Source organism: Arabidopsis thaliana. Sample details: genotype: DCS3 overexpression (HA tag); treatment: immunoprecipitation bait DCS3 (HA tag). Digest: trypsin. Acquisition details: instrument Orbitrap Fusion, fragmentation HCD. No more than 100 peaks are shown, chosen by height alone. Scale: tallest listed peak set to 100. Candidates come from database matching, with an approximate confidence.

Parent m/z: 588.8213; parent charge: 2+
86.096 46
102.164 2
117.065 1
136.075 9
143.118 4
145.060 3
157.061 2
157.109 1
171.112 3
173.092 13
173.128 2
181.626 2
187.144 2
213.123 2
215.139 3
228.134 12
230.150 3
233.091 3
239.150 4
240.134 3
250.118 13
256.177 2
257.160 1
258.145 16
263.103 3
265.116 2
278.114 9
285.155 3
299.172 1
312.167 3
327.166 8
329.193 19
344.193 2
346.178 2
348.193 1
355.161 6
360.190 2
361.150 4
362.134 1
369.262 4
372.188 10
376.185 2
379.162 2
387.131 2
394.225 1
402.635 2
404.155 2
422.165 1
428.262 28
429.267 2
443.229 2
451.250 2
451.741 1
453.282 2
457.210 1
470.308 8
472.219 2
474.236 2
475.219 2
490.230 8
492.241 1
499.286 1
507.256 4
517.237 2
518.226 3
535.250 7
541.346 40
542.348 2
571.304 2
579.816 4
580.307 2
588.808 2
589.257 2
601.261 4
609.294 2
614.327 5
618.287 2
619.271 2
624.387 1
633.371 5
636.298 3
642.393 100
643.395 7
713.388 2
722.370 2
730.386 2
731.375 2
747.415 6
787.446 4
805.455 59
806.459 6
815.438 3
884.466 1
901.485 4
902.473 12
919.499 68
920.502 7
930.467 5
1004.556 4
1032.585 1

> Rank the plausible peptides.
#1 SGINYTIVRPG [99%]

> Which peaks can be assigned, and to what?
m/z 86.096: imm(L/I)
m/z 117.065: a2
m/z 136.075: imm(Y)
m/z 143.118: int GI-CO
m/z 145.060: b2
m/z 171.112: int GI
m/z 173.092: y2
m/z 187.144: int TI-CO
m/z 215.139: int TI
m/z 228.134: int IN
m/z 230.150: a3
m/z 240.134: b3-H2O
m/z 250.118: int NY-CO
m/z 256.177: int VR
m/z 258.145: b3
m/z 265.116: int YT
m/z 278.114: int NY
m/z 285.155: int GIN
m/z 312.167: y3-NH3
m/z 329.193: y3
m/z 344.193: a4
m/z 355.161: b4-NH3
m/z 361.150: int NYT-H2O
m/z 369.262: int IVR
m/z 372.188: b4
m/z 379.162: int NYT
m/z 394.225: y7-H2O(2+)
m/z 428.262: y4
m/z 429.267: y4+i
m/z 451.250: y8-H2O(2+)
m/z 451.741: y8-NH3(2+)
m/z 470.308: int TIVR
m/z 492.241: int INYT
m/z 507.256: a5
m/z 517.237: b5-H2O
m/z 518.226: b5-NH3
m/z 535.250: b5
m/z 541.346: y5
m/z 542.348: y5+i
m/z 579.816: parent-H2O(2+)
m/z 580.307: parent-NH3(2+)
m/z 618.287: b6-H2O
m/z 619.271: b6-NH3
m/z 624.387: y6-H2O
m/z 636.298: b6
m/z 642.393: y6
m/z 643.395: y6+i
m/z 731.375: b7-H2O
m/z 787.446: y7-H2O
m/z 805.455: y7
m/z 806.459: y7+i
m/z 901.485: y8-H2O
m/z 902.473: y8-NH3
m/z 919.499: y8
m/z 920.502: y8+i
m/z 1004.556: b9
m/z 1032.585: y9